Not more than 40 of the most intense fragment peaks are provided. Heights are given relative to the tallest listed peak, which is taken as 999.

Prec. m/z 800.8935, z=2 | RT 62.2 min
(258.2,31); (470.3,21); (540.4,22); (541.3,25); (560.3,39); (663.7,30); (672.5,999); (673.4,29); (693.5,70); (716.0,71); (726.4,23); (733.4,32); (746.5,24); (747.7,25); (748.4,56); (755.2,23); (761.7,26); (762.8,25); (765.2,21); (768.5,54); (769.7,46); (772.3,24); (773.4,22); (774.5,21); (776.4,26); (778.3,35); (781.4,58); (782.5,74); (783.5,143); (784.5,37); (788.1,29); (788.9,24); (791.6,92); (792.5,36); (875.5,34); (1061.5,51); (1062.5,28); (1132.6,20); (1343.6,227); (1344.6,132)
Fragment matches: y5 at 560.3, y7 +SV at 746.5, y8 +E at 875.5, y10 +GE at 1061.5, y11 +A at 1132.6, y13 +PN at 1343.6, y13^2+ at 672.5, y14^2+ +S at 716.0, b2 +(cam)-IS at 258.2, b5 +PNA at 540.4, b7 +GE at 726.4, prec-H2O^2+ at 791.6, y10 M+1 at 1062.5, y13 M+1 at 1344.6
Possible peptides:
#1 (cam)-ISPNAGEESVANIDK (fairly high)
Modifications: carbamidomethylation on the N-terminus
Formula: C66H109N19O27
Mass error: -1.0 ppm
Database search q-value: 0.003
Measured neutral mass: 1599.772 Da
Order not shown by the fragments: P3-N4, G6-E7, S9-V10, A11-K15

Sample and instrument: The sample was taken from Magallana gigas. Experimental condition: material: gill mitochondria; extract: phosphoprotein-enriched mitochondrial proteins. Proteins were proteolysed with trypsin. How were the ions fragmented? By CID. Fragment tolerance: 0.5 m/z.